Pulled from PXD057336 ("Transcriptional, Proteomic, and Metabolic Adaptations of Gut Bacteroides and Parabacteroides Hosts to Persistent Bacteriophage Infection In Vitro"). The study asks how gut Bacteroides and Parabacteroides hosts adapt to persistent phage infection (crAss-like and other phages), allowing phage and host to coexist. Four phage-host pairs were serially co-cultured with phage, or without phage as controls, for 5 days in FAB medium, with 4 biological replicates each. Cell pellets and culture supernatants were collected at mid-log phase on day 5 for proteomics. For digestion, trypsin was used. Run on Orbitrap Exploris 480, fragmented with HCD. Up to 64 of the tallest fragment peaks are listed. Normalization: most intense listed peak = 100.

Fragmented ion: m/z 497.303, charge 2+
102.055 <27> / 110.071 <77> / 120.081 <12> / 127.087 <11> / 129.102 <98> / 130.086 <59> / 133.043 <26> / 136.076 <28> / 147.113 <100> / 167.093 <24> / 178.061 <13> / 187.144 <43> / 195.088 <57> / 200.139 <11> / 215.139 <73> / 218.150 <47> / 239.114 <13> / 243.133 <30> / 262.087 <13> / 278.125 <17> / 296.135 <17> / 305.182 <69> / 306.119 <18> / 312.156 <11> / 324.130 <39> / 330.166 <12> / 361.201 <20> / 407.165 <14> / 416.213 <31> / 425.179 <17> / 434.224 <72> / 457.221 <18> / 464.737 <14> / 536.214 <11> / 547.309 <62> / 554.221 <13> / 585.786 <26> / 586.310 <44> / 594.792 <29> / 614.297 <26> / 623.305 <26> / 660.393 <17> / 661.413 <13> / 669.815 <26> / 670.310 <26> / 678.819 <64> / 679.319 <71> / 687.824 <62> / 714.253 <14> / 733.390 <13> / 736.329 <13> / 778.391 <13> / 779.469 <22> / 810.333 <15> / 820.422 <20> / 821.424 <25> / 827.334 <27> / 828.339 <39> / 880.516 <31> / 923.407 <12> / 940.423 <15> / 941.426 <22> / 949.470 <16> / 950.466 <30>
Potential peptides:
* LTDIYLKK - fairly high
Monoisotopic mass: 992.5906 Da; Intensity explained: 24%; Backbone bonds with an ion: 4 of 7; Measured neutral mass: 992.591 Da
Fragment assignments:
- y(1)-H2O+, 129.102
- y(1)-NH3+, 130.086
- Imm-Y, 136.076
- y(1)+, 147.113
- a(2)+, 187.144
- b(2)+, 215.139
- b(3)-H2O+, 312.156
- b(3)+, 330.166
- y(6)+, 779.469
- y(7)+, 880.516
Probably mixed in: IEGHTEC[+57.0215]LIESAK/3 at m/z 496.24, with y(2)+ 218.150, b(2)+ 243.133, y(3)+ 305.182, y(4)+ 434.224, y(5)+ 547.309, y(6)+ 660.393, y(7)+ 820.422, b(7)+ 827.334, b(8)+ 940.423, y(8)+ 949.470